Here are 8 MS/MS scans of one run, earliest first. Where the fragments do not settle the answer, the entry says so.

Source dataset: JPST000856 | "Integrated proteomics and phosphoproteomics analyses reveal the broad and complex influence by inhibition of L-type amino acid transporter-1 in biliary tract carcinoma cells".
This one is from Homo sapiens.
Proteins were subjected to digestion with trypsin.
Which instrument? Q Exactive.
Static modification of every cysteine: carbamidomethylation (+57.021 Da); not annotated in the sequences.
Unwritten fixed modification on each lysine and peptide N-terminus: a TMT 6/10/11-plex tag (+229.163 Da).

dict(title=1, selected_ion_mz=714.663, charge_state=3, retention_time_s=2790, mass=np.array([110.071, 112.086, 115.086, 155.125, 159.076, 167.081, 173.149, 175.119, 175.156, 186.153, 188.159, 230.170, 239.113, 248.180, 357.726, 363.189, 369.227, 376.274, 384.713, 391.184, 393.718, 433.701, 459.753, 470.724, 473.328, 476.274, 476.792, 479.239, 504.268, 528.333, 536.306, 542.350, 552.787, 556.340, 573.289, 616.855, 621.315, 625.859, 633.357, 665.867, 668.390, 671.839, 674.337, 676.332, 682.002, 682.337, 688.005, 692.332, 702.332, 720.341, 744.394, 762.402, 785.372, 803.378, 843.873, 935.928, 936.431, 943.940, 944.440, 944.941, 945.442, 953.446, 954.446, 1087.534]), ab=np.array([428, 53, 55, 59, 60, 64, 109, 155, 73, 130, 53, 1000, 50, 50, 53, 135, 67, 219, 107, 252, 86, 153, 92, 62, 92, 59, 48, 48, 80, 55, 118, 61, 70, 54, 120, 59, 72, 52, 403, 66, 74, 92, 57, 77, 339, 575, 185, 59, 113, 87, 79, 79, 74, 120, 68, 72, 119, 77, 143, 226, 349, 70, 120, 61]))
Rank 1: CLSET(ph)HGEREPCK selected as M+1 (likely, 65%); or CLS(ph)ETHGEREPCK selected as M+1 (unlikely, 35%)
Same sequence; the site is what is uncertain.
Explained peaks (best match): 110.071 Imm-H, 112.086 Imm-R-NH3, 230.170 intact tag, 376.274 y1, 459.753 y5++, 536.306 y2, 552.787 y7++, 621.315 y8++, 633.357 y3, 744.394 y4-H2O, 762.402 y4, 1087.534 y7-NH3

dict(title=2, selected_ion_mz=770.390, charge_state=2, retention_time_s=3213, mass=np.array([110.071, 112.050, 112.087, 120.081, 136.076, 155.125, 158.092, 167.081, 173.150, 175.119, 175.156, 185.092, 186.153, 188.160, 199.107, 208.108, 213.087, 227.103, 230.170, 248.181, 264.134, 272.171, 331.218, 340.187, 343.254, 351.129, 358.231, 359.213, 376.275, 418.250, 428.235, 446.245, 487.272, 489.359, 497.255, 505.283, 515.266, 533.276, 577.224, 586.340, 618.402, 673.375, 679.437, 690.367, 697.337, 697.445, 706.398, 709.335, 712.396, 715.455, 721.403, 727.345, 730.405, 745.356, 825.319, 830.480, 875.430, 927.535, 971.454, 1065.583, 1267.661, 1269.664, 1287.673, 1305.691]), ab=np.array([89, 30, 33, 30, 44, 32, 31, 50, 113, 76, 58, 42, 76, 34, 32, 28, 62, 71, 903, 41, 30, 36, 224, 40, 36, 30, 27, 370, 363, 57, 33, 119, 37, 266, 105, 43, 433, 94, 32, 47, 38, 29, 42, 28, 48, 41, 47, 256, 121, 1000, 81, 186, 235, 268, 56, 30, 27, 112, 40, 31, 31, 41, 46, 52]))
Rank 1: ESS(ph)PDPELK (confident, 99%)
Mods: phosphorylation on S3
Calculated mass: 1538.7635 Da
Cleavage: one end was not made by the enzyme
Explained peaks: 185.092 internal PD-CO, 199.107 internal PE-CO, 213.087 internal PD, 227.103 internal PE, 230.170 intact tag, 331.218 a1, 340.187 internal PEL, 358.231 y4++, 359.213 b1, 376.275 y1, 418.250 a2, 428.235 b2-H2O, 446.245 b2, 489.359 y2, 515.266 b3-H3PO4, 618.402 y3, 697.445 y4-H2O, 715.455 y4, 721.403 parent-H3PO4++, 727.345 b5-H3PO4, 825.319 b5, 830.480 y5, 927.535 y6

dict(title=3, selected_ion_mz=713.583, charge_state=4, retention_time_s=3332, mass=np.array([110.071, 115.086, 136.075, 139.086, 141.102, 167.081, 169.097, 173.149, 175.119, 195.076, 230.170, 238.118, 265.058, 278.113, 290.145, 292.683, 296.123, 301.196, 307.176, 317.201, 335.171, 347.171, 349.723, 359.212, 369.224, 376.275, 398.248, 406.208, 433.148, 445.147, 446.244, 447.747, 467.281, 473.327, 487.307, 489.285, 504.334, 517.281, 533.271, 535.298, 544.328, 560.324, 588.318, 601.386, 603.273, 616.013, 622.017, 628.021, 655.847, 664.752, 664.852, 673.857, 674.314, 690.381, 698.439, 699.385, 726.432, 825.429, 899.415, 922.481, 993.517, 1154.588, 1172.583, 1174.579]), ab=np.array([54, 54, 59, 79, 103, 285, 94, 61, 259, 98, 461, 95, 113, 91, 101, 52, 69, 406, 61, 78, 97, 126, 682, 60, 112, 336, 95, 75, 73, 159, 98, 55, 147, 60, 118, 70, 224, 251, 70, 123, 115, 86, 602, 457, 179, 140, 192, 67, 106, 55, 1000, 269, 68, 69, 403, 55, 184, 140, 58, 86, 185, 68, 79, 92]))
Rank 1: ESAAPAS(ph)PAPS(ph)PAPS(ph)PTPAPPQK (possible, 50%); or ESAAPAS(ph)PAPS(ph)PAPSPT(ph)PAPPQK (unlikely, 25%); or ESAAPAS(ph)PAPSPAPS(ph)PT(ph)PAPPQK (unlikely, 20%)
Same sequence; the site is what is uncertain.
Explained peaks (best match): 141.102 internal AP-CO, 169.097 internal AP, 230.170 intact tag, 265.058 internal S(ph)P, 292.683 y3-NH3++, 301.196 y3++, 349.723 y4++, 359.212 b1, 376.275 y1, 433.148 internal PAS(ph)P, 446.244 b2, 487.307 y2-NH3, 489.285 a3, 504.334 y2, 517.281 b3, 560.324 a4, 588.318 b4, 601.386 y3, 698.439 y4, 825.429 b7-H3PO4, 922.481 b8-H3PO4, 993.517 b9-H3PO4

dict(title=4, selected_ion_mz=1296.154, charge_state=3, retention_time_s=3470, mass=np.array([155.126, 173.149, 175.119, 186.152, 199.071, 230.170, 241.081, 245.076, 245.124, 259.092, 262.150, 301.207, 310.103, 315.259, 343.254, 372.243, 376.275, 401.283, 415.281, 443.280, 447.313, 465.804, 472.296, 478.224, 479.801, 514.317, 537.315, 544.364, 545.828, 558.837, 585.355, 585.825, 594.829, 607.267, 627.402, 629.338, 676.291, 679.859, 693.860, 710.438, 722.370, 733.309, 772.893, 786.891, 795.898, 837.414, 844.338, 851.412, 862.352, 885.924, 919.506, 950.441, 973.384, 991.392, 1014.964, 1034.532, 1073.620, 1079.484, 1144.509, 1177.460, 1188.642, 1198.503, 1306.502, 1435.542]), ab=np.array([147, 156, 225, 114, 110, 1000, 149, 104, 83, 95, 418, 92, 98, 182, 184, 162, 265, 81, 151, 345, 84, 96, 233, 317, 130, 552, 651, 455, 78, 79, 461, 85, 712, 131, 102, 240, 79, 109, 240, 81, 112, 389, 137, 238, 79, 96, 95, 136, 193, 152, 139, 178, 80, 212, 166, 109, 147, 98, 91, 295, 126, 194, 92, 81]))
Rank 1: no peptide assigned

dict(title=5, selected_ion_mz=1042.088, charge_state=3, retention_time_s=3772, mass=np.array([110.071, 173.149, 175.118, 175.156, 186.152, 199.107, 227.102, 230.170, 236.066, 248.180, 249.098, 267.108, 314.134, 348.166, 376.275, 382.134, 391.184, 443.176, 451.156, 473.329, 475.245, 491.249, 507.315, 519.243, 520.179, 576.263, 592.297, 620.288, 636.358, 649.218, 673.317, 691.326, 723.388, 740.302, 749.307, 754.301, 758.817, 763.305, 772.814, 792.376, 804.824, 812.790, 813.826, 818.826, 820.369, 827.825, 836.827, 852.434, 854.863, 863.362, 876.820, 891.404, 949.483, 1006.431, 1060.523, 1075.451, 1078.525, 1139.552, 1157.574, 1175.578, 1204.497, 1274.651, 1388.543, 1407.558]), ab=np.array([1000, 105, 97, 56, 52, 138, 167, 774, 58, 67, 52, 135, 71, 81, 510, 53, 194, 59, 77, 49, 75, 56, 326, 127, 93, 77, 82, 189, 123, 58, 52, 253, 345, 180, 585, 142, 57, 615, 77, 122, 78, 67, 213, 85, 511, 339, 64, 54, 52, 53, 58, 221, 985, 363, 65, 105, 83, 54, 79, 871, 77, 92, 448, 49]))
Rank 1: CQ(deam)T(ph)AEADS(ph)ESDHEVPEPESEMK (probable, 85%)
Mods: deamidation on Q2, phosphorylation on T3 and phosphorylation on S8
Calculated mass: 3123.2381 Da
Explained peaks: 110.071 Imm-H, 230.170 intact tag, 314.134 internal PES, 376.275 y1, 382.134 internal DHE, 443.176 internal EPES, 475.245 y6++, 491.249 a2, 507.315 y2, 519.243 b2, 636.358 y3, 673.317 b4-H3PO4, 723.388 y4, 852.434 y5, 876.820 b13-H3PO4++, 949.483 y6, 1060.523 y7-H2O, 1078.525 y7, 1157.574 y8-H2O, 1175.578 y8, 1274.651 y9

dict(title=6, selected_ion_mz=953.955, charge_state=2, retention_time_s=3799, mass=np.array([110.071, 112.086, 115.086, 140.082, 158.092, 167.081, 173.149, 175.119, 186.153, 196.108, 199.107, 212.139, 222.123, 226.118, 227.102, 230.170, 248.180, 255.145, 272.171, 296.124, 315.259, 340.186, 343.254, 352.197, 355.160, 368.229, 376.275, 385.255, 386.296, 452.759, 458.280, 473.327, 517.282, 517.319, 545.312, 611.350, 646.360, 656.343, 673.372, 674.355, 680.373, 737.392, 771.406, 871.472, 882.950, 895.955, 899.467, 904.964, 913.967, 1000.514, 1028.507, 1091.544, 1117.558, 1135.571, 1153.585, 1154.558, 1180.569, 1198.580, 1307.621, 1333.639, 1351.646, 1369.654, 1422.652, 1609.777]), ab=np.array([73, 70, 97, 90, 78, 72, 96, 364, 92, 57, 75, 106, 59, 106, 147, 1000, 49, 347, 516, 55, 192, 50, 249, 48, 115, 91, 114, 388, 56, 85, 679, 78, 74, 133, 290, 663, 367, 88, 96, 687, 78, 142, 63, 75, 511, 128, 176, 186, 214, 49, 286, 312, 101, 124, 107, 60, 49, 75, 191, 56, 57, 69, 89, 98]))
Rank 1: LDSQPQETS(ph)PELPR selected as M+1 (probable, 85%)
Mods: phosphorylation on S9
Calculated mass: 1904.9084 Da
Explained peaks: 112.086 Imm-R-NH3, 158.092 y1-NH3, 175.119 y1, 230.170 intact tag, 255.145 y2-NH3, 272.171 y2, 315.259 a1, 340.186 internal PEL, 343.254 b1, 355.160 internal PQE, 368.229 y3-NH3, 385.255 y3, 458.280 b2, 517.319 a3, 545.312 b3, 611.350 y5, 656.343 b4-NH3, 673.372 b4, 680.373 y6-H3PO4, 1135.571 y10-H3PO4

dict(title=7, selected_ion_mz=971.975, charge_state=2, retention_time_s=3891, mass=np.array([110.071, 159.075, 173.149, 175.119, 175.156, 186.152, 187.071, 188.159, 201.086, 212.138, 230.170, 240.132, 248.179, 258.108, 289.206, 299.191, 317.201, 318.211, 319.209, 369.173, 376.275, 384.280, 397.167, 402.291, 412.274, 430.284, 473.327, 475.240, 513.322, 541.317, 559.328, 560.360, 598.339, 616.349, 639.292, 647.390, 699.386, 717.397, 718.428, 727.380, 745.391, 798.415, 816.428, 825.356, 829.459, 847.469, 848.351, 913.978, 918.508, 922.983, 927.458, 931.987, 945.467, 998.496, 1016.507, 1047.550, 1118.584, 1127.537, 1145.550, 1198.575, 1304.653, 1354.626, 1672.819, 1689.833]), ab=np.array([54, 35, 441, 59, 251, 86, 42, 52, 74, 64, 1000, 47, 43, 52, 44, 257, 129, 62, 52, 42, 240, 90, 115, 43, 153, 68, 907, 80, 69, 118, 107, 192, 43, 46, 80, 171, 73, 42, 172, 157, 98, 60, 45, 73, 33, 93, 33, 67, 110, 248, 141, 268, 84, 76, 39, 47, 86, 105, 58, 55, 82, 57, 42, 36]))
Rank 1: S(ph)LEGEAEAEASSPK (confident, 99%)
Mods: phosphorylation on S1
Calculated mass: 1941.9338 Da
Cleavage: one end was not made by the enzyme
Explained peaks: 159.075 internal AS, 187.071 internal EG, 201.086 internal EA, 230.170 intact tag, 258.108 internal GEA, 369.173 a1, 376.275 y1, 397.167 b1, 412.274 b2-H3PO4, 473.327 y2, 541.317 b3-H3PO4, 560.360 y3, 598.339 b4-H3PO4, 639.292 b3, 647.390 y4, 718.428 y5, 727.380 b5-H3PO4, 798.415 b6-H3PO4, 825.356 b5, 829.459 y6-H2O, 847.469 y6, 918.508 y7, 922.983 parent-H3PO4++, 927.458 b7-H3PO4, 998.496 b8-H3PO4, 1047.550 y8, 1118.584 y9, 1127.537 b9-H3PO4, 1198.575 b10-H3PO4, 1304.653 y11

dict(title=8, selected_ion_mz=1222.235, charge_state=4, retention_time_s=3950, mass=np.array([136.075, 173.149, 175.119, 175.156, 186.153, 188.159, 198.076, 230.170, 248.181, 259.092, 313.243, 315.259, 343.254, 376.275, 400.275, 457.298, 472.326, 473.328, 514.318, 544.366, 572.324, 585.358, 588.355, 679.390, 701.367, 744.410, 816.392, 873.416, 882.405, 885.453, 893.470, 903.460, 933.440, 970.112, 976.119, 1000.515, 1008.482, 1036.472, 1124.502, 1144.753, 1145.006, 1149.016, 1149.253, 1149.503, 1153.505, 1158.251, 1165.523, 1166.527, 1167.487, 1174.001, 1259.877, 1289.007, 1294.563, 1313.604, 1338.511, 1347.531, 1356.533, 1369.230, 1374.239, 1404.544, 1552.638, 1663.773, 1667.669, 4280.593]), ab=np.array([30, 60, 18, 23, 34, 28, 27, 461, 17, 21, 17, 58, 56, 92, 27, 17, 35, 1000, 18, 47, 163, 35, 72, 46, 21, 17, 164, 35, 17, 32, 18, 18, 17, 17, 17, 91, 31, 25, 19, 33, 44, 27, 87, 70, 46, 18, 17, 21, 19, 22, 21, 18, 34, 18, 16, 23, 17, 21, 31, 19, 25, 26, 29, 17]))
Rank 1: LGGDEDGYEEEEDENS(ph)RQS(ph)EDDDS(ph)ETEKPEADDPK (possible, 55%); or LGGDEDGYEEEEDENS(ph)RQS(ph)EDDDSET(ph)EKPEADDPK (unlikely, 25%); or LGGDEDGYEEEEDENS(ph)RQSEDDDS(ph)ET(ph)EKPEADDPK (unlikely, 10%); or LGGDEDGYEEEEDENSRQS(ph)EDDDS(ph)ET(ph)EKPEADDPK (unlikely, 10%)
Same sequence; the site is what is uncertain.
Explained peaks (best match): 136.075 Imm-Y, 230.170 intact tag, 259.092 internal EE, 315.259 a1, 343.254 b1, 376.275 y1, 400.275 b2, 457.298 b3, 473.328 y2, 572.324 b4, 588.355 y3, 679.390 y8++, 701.367 b5, 816.392 b6, 873.416 b7, 885.453 y6-H2O, 893.470 y12-H3PO4++, 903.460 y6, 933.440 y12-H2O++, 1000.515 y7, 1008.482 a8, 1036.472 b8, 1165.523 b9, 1166.527 b9 isotope, 1294.563 b10, 1338.511 y28+++, 1552.638 b12, 1667.669 b13, 4280.593 b32-H2O